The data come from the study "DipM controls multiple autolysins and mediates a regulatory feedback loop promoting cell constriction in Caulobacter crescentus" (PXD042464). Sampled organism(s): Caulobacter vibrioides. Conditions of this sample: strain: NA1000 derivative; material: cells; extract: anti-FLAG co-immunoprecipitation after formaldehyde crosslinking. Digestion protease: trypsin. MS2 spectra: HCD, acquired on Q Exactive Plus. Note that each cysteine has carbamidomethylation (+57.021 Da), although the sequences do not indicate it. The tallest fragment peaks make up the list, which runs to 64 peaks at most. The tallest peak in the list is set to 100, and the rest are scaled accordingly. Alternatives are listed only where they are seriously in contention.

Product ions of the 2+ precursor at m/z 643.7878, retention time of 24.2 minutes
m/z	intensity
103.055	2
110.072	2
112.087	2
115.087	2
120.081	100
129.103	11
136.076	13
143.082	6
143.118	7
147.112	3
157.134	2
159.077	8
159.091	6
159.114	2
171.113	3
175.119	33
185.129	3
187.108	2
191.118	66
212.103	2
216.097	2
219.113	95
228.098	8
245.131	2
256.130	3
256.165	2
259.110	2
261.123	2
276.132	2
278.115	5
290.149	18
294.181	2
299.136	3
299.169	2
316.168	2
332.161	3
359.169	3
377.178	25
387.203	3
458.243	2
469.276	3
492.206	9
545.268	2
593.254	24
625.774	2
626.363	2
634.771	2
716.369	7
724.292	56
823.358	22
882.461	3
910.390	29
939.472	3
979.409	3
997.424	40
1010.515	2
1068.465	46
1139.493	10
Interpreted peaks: 175.119 is y1 +R | 492.206 is y4 +DSD | 593.254 is y5 +T | 724.292 is y6 +M | 823.358 is y7 +V | 1068.465 is y10 +ASS | 1139.493 is y11 +A | 219.113 is b2 +FA | 290.149 is b3 +A | 377.178 is b4 +S | 910.390 is b9 | 997.424 is b10 +S | 359.169 is b4-H2O | 545.268 is b6-H2O | 979.409 is b10-H2O | 191.118 is a2 | 634.771 is parent-H2O^2+ | 115.087 is AA-CO internal | 143.082 is AA internal | 159.077 is AS internal | 159.114 is SV-CO internal | 187.108 is SV internal | 332.161 is VMT internal | 112.087 is imm R-NH3 | 120.081 is imm F
Potential peptides: {"FAASSVMTDSDR": "99%"}
Molecular formula: C52H83N15O21S
Error: +0.1 ppm
Cleavages seen: 11 of 11
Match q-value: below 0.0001
Protein: Lipoprotein (CCNA_00842, A0A0H3C6F7)
Residues whose order the peaks leave open: none